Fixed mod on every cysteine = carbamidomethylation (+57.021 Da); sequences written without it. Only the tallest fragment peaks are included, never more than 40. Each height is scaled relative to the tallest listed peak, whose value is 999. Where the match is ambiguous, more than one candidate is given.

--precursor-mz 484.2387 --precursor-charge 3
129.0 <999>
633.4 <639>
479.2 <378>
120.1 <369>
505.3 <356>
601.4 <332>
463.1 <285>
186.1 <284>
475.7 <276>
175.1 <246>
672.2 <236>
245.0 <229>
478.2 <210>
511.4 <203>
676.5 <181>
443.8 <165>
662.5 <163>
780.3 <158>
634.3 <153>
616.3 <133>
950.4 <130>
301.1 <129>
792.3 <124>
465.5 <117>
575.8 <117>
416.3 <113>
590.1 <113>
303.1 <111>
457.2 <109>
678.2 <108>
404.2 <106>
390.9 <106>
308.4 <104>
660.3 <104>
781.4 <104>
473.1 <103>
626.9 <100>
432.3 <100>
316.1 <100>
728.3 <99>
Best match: GKDEASANDM(+15.99)LKR
Match probability: 99%
Other contenders: none close
Error: +4.2 ppm
Stretches of unproven order: D9-M10
What each peak is:
129.0 <999> [?]
633.4 <639> [y11^2+]
479.2 <378> [?]
120.1 <369> [?]
505.3 <356> [?]
601.4 <332> [?]
463.1 <285> [?]
186.1 <284> [b2]
475.7 <276> [y8^2+]
175.1 <246> [y1]
672.2 <236> [?]
245.0 <229> [?]
478.2 <210> [precursor-H2O^3+]
511.4 <203> [y9^2+]
676.5 <181> [?]
443.8 <165> [?]
662.5 <163> [?]
780.3 <158> [?]
634.3 <153> [?]
616.3 <133> [?]
950.4 <130> [y8]
301.1 <129> [b3]
792.3 <124> [y6]
465.5 <117> [y12^3+]
575.8 <117> [y10^2+]
416.3 <113> [y3]
590.1 <113> [?]
303.1 <111> [y2]
457.2 <109> [?]
678.2 <108> [y5]
404.2 <106> [?]
390.9 <106> [?]
308.4 <104> [?]
660.3 <104> [y5-H2O]
781.4 <104> [?]
473.1 <103> [?]
626.9 <100> [?]
432.3 <100> [y7^2+]
316.1 <100> [?]
728.3 <99> [?]

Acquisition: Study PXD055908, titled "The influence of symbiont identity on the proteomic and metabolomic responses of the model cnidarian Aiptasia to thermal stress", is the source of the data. Source organism: Exaiptasia diaphana. Cleavage enzyme: trypsin. For these measurements the instrument was Orbitrap Fusion Lumos and fragmentation was done by HCD. Fragments were measured at unit resolution, so match them within 0.5 m/z.